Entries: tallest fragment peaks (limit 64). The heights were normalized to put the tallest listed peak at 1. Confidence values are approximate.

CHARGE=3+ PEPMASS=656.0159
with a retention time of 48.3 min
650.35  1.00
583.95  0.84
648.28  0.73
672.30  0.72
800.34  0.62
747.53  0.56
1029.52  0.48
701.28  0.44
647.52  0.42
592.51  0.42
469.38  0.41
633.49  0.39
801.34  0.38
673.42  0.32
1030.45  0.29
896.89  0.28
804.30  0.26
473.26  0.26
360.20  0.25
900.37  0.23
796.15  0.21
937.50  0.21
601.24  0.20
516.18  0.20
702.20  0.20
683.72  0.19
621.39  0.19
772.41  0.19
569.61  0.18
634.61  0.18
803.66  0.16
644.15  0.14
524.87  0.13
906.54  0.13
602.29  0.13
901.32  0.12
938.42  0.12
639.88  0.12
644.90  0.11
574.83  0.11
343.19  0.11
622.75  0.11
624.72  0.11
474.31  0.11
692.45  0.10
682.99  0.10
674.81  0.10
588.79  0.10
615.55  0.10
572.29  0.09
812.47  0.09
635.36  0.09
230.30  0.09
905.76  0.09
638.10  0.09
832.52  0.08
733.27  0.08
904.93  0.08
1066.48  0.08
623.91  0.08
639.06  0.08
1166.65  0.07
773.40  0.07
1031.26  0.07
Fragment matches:
360.20 → y3 +GQR
473.26 → y4 +I
601.24 → y5 +Q
672.30 → y6 +A
800.34 → y7 +Q
937.50 → y8 +H
469.38 → y8++
1066.48 → y9 +E
633.49 → y11++ +AQ
812.47 → y14++ +QTE
343.19 → b1 +(tmt)-I
572.29 → b3 +QT
701.28 → b4 +E
772.41 → b5 +A
900.37 → b6 +Q
1029.52 → b7 +E
1166.65 → b8 +H
583.95 → b8++
648.28 → b9++ +Q
683.72 → b10++ +A
747.53 → b11++ +Q
832.52 → b13++ +IG
896.89 → b14++ +Q
574.83 → b8-H2O++
650.35 → p-H2O+++
474.31 → y4 M+1
673.42 → y6 M+1
702.20 → b4 M+1
773.40 → b5 M+1
801.34 → y7 M+1
901.32 → b6 M+1
938.42 → y8 M+1
1030.45 → b7 M+1
Sequence: (tmt)-IQTEAQEHQAQIGQR
Probability correct: 99%
Other contenders: none found
Formula: C79[13C]4H137N26[15N]O28; Calculated monoisotopic mass: 1965.0231 Da; Matched intensity: 70%; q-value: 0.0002; Taxon: Paratrimastix pyriformis; Observed mass: 1965.026 Da; Residues whose order the peaks leave open: Q2-T3

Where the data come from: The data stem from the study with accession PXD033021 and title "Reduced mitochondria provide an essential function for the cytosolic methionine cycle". The analysed material came from Paratrimastix pyriformis. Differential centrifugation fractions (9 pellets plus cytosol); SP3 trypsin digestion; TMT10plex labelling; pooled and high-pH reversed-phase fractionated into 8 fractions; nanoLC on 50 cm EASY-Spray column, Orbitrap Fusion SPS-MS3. The protease used was trypsin. Mass spectrometer Orbitrap Fusion, fragmentation CID. Fragments were measured at unit resolution, so match them within 0.5 m/z.